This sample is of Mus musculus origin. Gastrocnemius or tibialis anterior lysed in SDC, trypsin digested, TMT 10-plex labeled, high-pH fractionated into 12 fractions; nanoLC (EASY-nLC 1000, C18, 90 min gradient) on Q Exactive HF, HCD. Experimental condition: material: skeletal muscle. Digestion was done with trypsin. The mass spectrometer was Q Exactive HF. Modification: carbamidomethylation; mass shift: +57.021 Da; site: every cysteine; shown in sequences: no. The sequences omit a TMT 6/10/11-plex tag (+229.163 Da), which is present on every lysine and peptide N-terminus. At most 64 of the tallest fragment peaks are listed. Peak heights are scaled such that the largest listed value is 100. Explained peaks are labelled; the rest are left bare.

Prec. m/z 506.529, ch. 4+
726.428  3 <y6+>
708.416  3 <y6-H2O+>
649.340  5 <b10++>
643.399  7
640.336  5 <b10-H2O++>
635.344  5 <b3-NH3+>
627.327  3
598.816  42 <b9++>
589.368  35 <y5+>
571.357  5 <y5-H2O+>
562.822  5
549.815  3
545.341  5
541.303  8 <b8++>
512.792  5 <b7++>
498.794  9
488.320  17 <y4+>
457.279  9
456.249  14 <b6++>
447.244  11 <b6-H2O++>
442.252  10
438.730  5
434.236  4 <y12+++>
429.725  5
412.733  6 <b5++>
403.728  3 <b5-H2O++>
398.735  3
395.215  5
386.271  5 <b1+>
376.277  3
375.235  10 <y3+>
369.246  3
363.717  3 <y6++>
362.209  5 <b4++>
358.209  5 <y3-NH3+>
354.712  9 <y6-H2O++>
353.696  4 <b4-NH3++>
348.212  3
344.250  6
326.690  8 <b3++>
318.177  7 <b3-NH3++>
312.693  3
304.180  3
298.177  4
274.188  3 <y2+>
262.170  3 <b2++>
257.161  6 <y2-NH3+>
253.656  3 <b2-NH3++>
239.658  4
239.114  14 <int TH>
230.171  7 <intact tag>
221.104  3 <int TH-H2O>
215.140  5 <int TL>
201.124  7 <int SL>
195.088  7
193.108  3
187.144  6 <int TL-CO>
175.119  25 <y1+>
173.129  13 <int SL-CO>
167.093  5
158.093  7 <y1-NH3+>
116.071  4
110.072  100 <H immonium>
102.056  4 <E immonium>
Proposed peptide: RHEATSLGDTHTLTVR [99%]
PTMs: only the fixed ones | Chemical formula: C82[13C]4H144N27[15N]O28 | Backbone bonds with an ion: 15 of 15 | Source protein: Obscurin (Obscn, A2AAJ9) | Protein positions: 2197-2212 | Protein's organism: Mus musculus | Order not fixed by the main ion series: none